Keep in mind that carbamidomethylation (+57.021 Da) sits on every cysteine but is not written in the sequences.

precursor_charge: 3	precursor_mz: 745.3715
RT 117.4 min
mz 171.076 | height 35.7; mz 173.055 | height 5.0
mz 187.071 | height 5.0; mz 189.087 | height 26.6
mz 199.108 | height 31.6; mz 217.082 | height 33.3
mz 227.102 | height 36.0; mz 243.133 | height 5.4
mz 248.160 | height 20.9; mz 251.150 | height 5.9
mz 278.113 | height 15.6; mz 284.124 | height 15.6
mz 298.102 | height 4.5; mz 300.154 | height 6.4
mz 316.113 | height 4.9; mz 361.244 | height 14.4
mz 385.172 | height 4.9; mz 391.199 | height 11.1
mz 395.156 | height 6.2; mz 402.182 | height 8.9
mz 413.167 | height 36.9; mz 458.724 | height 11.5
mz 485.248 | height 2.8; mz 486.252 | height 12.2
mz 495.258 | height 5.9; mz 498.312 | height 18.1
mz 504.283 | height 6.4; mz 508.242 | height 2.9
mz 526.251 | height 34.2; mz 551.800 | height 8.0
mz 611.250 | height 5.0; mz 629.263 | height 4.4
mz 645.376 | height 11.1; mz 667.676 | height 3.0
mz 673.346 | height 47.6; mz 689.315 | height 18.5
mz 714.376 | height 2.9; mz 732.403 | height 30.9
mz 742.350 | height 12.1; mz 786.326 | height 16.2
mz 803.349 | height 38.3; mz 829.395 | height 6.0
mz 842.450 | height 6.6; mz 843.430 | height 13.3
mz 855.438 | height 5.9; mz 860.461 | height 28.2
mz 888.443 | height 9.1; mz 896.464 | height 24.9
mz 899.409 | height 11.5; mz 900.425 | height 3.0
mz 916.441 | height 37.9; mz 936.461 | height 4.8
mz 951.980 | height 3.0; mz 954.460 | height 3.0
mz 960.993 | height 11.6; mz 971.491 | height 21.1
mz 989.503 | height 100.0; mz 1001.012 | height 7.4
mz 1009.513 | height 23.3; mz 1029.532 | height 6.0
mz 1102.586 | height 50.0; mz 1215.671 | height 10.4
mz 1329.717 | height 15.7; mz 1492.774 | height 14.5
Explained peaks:
y2 +TK	248.160
y3 +L	361.244
y5 +FH	645.376
y6 +S	732.403
y7 +Q	860.461
y8 +E	989.503
y8^2+	495.258
y9 +I	1102.586
y9^2+	551.800
y10 +L	1215.671
y11 +N	1329.717
y12 +Y	1492.774
y15^2+ +GEI	896.464
y16^2+ +E	960.993
y17^2+ +P	1009.513
y17^3+	673.346
b2 +TD	217.082
y7-H2O	842.450
y7-NH3	843.430
y8-H2O	971.491
y8-H2O^2+	486.252
y16-H2O^2+	951.980
y17-NH3^2+	1001.012
a2	189.087
int EG	187.071
int PE-CO	199.108
int PE	227.102
int EI	243.133
int HL	251.150
int YN	278.113
int PEG	284.124
int EGE-H2O	298.102
int GEI	300.154
int EGE	316.113
int IYN	391.199
int PEGE	413.167
int SFHL	485.248
int IYNL	504.283
int PEGEI	526.251
int PEGEIY	689.315
Likeliest peptide: TDPEGEIYNLIEQSFHLTK [confident]
Modifications: none | Molecular formula: C100H152N24O34 | Monoisotopic mass: 2233.0903 Da | Mass error: +1.1 ppm | Intensity explained: 75% | Backbone bonds with an ion: 13 of 18 | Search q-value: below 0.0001 | From protein: Uncharacterized protein YyaQ (yyaQ, P37507) | Location: 100-118 | Observed mass: 2233.093 Da

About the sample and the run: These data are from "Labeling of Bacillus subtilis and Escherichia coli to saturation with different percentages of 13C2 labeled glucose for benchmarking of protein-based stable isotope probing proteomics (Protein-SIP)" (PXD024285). The study covers Escherichia coli and Bacillus subtilis subsp. subtilis 6051-HGW. Conditions of this sample: strain: ATCC 6051; material: cells; medium: Bacillus minimal medium with glucose; treatment: glucose-2-13C labeling; dose: 0% 13C2 glucose (natural abundance). The proteins had been digested by trypsin. Acquired on Q Exactive Plus with HCD.